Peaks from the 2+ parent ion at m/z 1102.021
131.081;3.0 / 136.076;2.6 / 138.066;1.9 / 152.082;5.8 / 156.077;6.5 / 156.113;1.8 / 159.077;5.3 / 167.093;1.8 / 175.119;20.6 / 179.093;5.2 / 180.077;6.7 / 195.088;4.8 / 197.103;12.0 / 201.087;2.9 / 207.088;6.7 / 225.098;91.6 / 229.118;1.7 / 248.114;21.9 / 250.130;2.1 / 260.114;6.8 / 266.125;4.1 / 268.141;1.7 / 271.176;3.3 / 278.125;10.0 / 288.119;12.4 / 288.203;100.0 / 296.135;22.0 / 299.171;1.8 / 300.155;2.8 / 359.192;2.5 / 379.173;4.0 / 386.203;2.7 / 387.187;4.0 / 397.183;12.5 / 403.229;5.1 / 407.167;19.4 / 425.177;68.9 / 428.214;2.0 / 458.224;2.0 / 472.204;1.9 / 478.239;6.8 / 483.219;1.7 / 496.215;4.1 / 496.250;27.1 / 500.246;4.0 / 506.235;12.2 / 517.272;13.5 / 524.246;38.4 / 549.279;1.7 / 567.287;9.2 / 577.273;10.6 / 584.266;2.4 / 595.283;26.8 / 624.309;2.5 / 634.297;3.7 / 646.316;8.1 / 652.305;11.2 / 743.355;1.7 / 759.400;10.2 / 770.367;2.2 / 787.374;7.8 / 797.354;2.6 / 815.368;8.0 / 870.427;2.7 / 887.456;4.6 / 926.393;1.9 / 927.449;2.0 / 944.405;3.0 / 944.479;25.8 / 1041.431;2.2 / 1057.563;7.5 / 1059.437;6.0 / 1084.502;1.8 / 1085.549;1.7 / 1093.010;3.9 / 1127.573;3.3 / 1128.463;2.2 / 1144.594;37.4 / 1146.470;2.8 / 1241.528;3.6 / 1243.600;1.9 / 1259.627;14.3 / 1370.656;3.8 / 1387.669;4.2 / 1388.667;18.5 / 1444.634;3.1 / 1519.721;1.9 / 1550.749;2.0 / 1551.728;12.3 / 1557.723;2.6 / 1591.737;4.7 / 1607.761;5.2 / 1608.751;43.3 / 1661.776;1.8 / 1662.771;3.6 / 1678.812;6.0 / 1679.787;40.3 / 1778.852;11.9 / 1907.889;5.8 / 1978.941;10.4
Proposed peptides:
#1 HSAEVAGYQ[+0.9840]DSIGQLENDLR (99%)
Mods: deamidation on Q9; Calculated monoisotopic mass: 2202.0189 Da; Matched intensity: 88%; Bonds covered: 18 of 19; Source protein: Alpha-internexin (INA, Q16352); Protein's organism: Homo sapiens; Residues the ladder does not order: H1-S2
Fragment matches: y2 at 288.203 | b2 at 225.098 | b4 at 425.177 | y14 at 1608.751 | y15 at 1679.787 | b5 at 524.246 | y10 at 1144.594 | a5 at 496.250 | b6 at 595.283 | y8 at 944.479 | b3 at 296.135 | y1 at 175.119 | b4-H2O at 407.167 | y12 at 1388.667 | y11 at 1259.627 | y4 at 517.272 | a4 at 397.183 | int SAE at 288.119 | y13 at 1551.728 | b5-H2O at 506.235 | a2 at 197.103 | y16 at 1778.852 | b7 at 652.305 | b6-H2O at 577.273 | y18 at 1978.941 | y6 at 759.400 | b3-H2O at 278.125 | a6 at 567.287 | y5 at 646.316 | b8 at 815.368 | a8 at 787.374 | y9 at 1057.563 | b2-H2O at 207.088 | b10 at 1059.437 | y17 at 1907.889 | int SA at 159.077 | y3 at 403.229 | y14-NH3 at 1591.737 | y7 at 887.456 | int SAEV at 387.187 | y4-NH3 at 500.246 | precursor-H2O++ at 1093.010 | y12-H2O at 1370.656 | b7-H2O at 634.297 | y15-NH3 at 1662.771 | y2-NH3 at 271.176 | y10-NH3 at 1127.573 | b14 at 1444.634 | b9 at 944.405 | int SA-CO at 131.081 | int AE at 201.087 | int AEV at 300.155 | b11 at 1146.470 | y3-NH3 at 386.203 | y7-NH3 at 870.427 | b8-H2O at 797.354 | b15 at 1557.723 | immonium Y at 136.076 | a7 at 624.309 | b11-H2O at 1128.463 | b10-H2O at 1041.431 | y8-NH3 at 927.449 | int GQLE at 428.214 | int LEND at 472.204 | b9-H2O at 926.393 | int IGQ at 299.171 | y15-H2O at 1661.776 | a3 at 268.141 | int EV at 229.118

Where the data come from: Species of origin: Homo sapiens. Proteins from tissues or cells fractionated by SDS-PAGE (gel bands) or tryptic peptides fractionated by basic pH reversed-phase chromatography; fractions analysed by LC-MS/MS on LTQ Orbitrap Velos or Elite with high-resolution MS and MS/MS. Recorded for this sample: clinical group: histologically normal; time: fetal; material: brain; extract: basic reversed-phase peptide fractionation; method: basic reversed-phase fractionation, LTQ Orbitrap Elite; fraction: 21. Digested with trypsin. The data were collected using HCD fragmentation.